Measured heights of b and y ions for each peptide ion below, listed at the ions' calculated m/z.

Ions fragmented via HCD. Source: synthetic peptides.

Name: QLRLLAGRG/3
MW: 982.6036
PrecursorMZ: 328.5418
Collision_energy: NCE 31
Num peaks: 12
180.603 1 y4 2+
232.140 5 y2
289.162 28 y3
360.199 100 y4
371.738 13 y7 2+
376.742 3 b7 2+
398.251 6 b3
428.280 20 y8 2+
473.283 18 y5
511.335 3 b4
586.367 7 y6
624.419 1 b5

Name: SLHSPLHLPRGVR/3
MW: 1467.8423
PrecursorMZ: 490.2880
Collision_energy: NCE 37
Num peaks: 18
175.119 31 y1
201.123 5 b2
244.159 2 y4 2+
292.685 3 y5 2+
331.209 5 y3
338.182 15 b3
349.227 2 y6 2+
417.756 17 y7 2+
425.214 4 b4
474.299 7 y8 2+
522.825 100 y9 2+
566.341 99 y10 2+
584.363 13 y5
634.870 19 y11 2+
697.447 5 y6
834.506 4 y7
947.590 2 y8
1044.642 3 y9

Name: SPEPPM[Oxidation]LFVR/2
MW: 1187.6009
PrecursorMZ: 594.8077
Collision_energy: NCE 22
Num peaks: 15
175.119 5 y1
185.092 14 b2
274.187 3 y2
314.135 36 b3
389.718 9 y6 2+
411.187 2 b4
421.256 4 y3
438.244 100 y7 2+
502.765 10 y8 2+
534.340 3 y4
551.292 15 y9 2+
778.428 10 y6
875.481 51 y7
1004.523 11 y8
1014.496 2 b9

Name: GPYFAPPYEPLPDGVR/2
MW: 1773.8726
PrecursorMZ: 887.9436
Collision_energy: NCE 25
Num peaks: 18
175.119 1 y1
318.145 9 b3
331.209 6 y3
465.213 7 b4
536.250 45 b5
543.289 4 y5
571.796 1 y10 2+
620.322 100 y11 2+
633.303 5 b6
655.841 4 y12 2+
753.425 10 y7
882.468 2 y8
1022.462 4 b9
1142.584 9 y10
1232.599 1 b11
1239.637 80 y11
1310.674 11 y12
1457.742 3 y13

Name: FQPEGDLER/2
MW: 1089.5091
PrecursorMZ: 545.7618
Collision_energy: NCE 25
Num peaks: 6
276.134 37 b2
408.198 43 y7 2+
417.246 2 y3
589.294 4 y5
718.337 2 y6
815.389 100 y7

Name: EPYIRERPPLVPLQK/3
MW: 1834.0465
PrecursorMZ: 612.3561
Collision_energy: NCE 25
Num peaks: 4
147.113 67 y1
675.880 67 b11 2+
780.948 100 b13 2+
844.978 100 b14 2+

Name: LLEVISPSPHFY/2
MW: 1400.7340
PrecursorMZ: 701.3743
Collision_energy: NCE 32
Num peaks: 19
182.081 4 y1
227.175 91 b2
329.150 4 y2
356.218 91 b3
374.177 7 y6 2+
417.693 3 y7 2+
455.286 41 b4
466.208 19 y3
563.261 76 y4
568.370 4 b5
650.293 12 y5
655.403 2 b6
747.346 79 y6
834.378 100 y7
947.462 62 y8
1046.531 32 y9
1073.599 1 b10
1175.573 37 y10
1288.657 4 y11

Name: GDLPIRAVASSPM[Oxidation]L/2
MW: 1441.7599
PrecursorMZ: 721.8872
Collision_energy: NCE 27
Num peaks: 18
279.137 7 y2
286.140 2 b3
376.190 100 y3
383.193 1 b4
463.222 15 y4
550.254 3 y5
579.321 5 y11 2+
582.822 2 b12 2+
621.291 4 y6
652.378 2 b6
656.340 3 b13 2+
723.415 2 b7
822.483 11 b8
893.520 19 b9
947.498 1 y9
980.552 11 b10
1067.584 41 b11
1157.635 3 y11

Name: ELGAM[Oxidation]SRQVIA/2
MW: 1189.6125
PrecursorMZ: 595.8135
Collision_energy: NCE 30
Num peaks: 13
203.139 73 y2
243.134 39 b2
300.155 7 b3
371.193 9 b4
445.213 46 b8 2+
494.748 54 b9 2+
673.399 30 y6
761.361 9 b7
820.435 34 y7
889.420 33 b8
891.472 10 y8
948.493 97 y9
988.488 100 b9

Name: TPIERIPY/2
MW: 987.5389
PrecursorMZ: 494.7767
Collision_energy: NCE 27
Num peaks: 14
199.108 12 b2
279.134 31 y2
299.171 2 b5 2+
312.192 3 b3
392.218 2 y3
395.727 5 y6 2+
404.240 2 b7 2+
444.253 100 y7 2+
548.319 6 y4
597.336 7 b5
677.362 42 y5
710.420 18 b6
790.446 54 y6
887.499 15 y7

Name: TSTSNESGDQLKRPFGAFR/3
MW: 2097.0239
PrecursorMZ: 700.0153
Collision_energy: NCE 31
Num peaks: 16
175.119 13 y1
189.087 29 b2
425.738 7 y7 2+
489.785 4 y8 2+
597.314 2 y5
610.357 40 y10 2+
667.870 20 y11 2+
694.367 22 y6
696.381 38 y12 2+
739.897 100 y13 2+
804.418 53 y14 2+
853.411 11 b16 2+
861.440 69 y15 2+
904.956 87 y16 2+
955.479 58 y17 2+
998.995 11 y18 2+

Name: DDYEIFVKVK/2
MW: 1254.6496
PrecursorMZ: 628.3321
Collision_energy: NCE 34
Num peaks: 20
147.113 34 y1
231.061 53 b2
246.181 31 y2
310.710 1 y5 2+
367.252 3 y6 2+
374.276 61 y3
394.124 56 b3
431.773 2 y7 2+
473.345 38 y4
513.305 24 y8 2+
523.167 52 b4
570.819 6 y9 2+
620.413 100 y5
636.251 13 b5
733.497 90 y6
783.320 6 b6
862.540 56 y7
882.388 2 b7
1025.603 15 y8
1109.551 4 b9

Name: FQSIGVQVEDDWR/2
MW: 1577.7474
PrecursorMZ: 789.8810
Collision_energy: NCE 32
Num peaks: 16
175.119 9 y1
276.134 56 b2
361.198 75 y2
363.166 26 b3
474.215 2 y7 2+
476.225 14 y3
533.272 1 b5
591.252 10 y4
632.340 1 b6
720.295 18 y5
819.363 22 y6
947.422 38 y7
1046.490 19 y8
1103.512 100 y9
1216.596 24 y10
1303.628 71 y11

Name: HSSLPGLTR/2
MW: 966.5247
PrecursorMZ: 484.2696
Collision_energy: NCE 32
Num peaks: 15
175.119 20 y1
213.111 1 b4 2+
225.098 40 b2
272.166 2 y5 2+
276.167 1 y2
312.130 6 b3
397.214 4 b8 2+
425.214 6 b4
446.272 3 y4
543.325 48 y5
579.289 2 b6
656.409 12 y6
692.373 1 b7
743.441 63 y7
830.473 100 y8